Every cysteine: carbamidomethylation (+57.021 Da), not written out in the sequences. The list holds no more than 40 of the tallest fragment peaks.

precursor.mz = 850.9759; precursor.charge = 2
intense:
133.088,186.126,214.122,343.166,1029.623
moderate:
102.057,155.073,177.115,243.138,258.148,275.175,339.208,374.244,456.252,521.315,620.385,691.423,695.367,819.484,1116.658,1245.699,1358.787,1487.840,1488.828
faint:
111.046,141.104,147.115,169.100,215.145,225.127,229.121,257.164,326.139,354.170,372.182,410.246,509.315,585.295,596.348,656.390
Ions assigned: 102.06 [Imm-E], 147.12 [y1], 186.13 [a2], 214.12 [b2], 225.13 [int(EL-H2O)], 229.12 [int(VE)], 243.14 [int(EL)], 257.16 [y2-H2O], 258.15 [y2-NH3], 275.18 [y2], 326.14 [b3-NH3], 339.21 [int(PIQ)], 343.17 [b3], 354.17 [int(ELE-H2O)], 372.18 [int(ELE)], 374.24 [y3], 410.25 [y7++], 456.25 [b4], 509.32 [int(PIQAV)], 521.32 [y4], 585.30 [b5], 620.39 [y5], 656.39 [int(PIQAVF)], 691.42 [y6], 819.48 [y7], 1029.62 [y9], 1116.66 [y10], 1245.70 [y11], 1358.79 [y12], 1487.84 [y13]
Candidate: NVELESPIQAVFVQK - confident
Mods: none
Molecular formula: C77H125N19O24
Monoisotopic mass: 1699.9145 Da
Explained intensity: 81%
From protein: Fe-S cluster assembly protein SufD (sufD, A0A1D2LDN5)
Species: Brochothrix thermosphacta
Precursor neutral mass: 1699.937 Da
Residues the ladder does not order: N1-V2, P7-I8

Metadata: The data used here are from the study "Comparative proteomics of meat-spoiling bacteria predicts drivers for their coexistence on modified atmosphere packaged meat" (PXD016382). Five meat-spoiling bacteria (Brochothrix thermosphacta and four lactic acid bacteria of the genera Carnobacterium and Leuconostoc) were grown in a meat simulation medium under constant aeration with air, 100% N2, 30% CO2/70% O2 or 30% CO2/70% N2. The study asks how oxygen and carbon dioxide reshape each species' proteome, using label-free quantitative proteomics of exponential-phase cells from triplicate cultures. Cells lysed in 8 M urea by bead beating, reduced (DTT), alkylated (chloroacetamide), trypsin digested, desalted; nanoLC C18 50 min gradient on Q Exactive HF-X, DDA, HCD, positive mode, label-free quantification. Sample details: material: bacterial cells; medium: meat simulation medium; time: exponential growth phase. Digestion: trypsin. Spectra were acquired by HCD fragmentation; the instrument was Q Exactive HF-X.